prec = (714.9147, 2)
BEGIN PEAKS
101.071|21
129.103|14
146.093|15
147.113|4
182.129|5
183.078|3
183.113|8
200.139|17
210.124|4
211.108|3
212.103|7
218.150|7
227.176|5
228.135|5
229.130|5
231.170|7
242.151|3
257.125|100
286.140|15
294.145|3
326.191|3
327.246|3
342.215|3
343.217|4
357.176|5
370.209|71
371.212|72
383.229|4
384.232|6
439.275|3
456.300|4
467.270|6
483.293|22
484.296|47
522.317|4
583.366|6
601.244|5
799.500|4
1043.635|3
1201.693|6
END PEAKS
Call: QVTGPFNLQLIAK
Assignment confidence: 0.85
Precursor error: +0.8 ppm
Share of listed intensity explained: 17%
Backbone bonds with an ion: 5 of 12
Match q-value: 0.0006
Organism: Homo sapiens
Ion assignments: 101.07 a1, 200.14 a2, 129.10 y1-H2O, 218.15 y2, 1201.69 y11, 228.14 b2, 522.32 y9²⁺, 147.11 y1, 210.12 b2-H2O, 799.50 y7, 1043.64 y9, 211.11 b2-NH3

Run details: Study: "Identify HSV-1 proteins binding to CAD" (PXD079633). organism=Homo sapiens. Sample details: strain: HEK293T; material: cell lysate; genotype: overexpression of Flag-tagged CAD; treatment: HSV-1 infection. enzyme=trypsin. Instrument used: Q Exactive. Fragmentation used: HCD.